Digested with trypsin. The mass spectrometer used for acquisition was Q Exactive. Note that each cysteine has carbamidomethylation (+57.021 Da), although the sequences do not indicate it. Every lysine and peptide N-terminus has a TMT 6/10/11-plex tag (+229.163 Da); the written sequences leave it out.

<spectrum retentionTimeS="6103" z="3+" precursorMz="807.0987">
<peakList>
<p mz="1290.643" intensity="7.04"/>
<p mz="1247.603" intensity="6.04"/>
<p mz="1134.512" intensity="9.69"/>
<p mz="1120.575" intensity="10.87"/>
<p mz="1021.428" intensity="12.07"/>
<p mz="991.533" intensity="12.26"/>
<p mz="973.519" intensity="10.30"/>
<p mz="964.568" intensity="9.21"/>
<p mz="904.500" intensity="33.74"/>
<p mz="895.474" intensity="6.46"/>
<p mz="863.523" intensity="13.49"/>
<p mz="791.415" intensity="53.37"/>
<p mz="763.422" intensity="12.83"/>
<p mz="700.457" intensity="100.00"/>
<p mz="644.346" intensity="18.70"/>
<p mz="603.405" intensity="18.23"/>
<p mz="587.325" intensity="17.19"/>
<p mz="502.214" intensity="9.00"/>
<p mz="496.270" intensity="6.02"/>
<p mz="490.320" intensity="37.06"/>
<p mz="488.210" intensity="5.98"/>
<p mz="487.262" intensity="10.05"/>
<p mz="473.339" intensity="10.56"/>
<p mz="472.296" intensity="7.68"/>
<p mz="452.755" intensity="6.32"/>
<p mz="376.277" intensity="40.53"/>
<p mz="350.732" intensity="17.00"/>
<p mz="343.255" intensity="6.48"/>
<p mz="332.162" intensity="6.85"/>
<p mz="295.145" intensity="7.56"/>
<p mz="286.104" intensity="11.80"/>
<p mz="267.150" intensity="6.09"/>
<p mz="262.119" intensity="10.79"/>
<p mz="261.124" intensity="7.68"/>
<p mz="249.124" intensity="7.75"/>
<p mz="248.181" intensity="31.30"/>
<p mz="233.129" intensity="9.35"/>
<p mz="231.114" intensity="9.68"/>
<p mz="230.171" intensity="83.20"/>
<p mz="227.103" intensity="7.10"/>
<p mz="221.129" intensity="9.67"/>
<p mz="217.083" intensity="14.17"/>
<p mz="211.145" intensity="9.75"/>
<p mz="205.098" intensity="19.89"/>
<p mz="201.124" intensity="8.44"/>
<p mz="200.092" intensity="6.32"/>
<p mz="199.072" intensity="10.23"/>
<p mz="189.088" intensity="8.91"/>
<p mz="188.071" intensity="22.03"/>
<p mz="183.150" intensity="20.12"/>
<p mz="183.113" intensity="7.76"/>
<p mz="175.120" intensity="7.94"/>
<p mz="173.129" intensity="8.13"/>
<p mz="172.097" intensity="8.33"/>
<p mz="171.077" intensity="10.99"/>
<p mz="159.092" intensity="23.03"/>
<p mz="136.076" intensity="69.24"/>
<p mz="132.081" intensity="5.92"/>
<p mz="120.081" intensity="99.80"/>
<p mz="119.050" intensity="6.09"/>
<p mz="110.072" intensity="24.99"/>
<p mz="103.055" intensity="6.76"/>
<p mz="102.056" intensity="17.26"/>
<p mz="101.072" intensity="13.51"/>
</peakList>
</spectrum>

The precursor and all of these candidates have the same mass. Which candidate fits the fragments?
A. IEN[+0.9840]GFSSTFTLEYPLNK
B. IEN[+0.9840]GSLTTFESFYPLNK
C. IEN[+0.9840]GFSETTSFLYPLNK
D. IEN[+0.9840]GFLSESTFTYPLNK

Candidate D, IEN[+0.9840]GFLSESTFTYPLNK.

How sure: 99%
Fragment annotation: 376.28: y1, 490.32: y2, 603.41: y3, 700.46: y4, 350.73: y4^2+, 863.52: y5, 964.57: y6, 343.26: b1, 472.30: b2, 587.33: b3, 644.35: b4, 791.42: b5, 904.50: b6, 991.53: b7, 1120.58: b8, 973.52: b7-H2O, 1290.64: b10-H2O, 763.42: a5, 171.08: ST-H2O internal, 173.13: LS-CO internal, 183.11: LS-H2O internal, 183.15: PL-CO internal, 189.09: ST internal, 199.07: SE-H2O internal, 201.12: LS internal, 205.10: GF internal, 211.15: PL internal, 217.08: SE internal, 221.13: TF-CO internal, 231.11: TF-H2O internal, 233.13: YP-CO internal, 249.12: TF internal, 261.12: YP internal, 102.06: immonium E, 120.08: immonium F, 136.08: immonium Y, 230.17: intact tag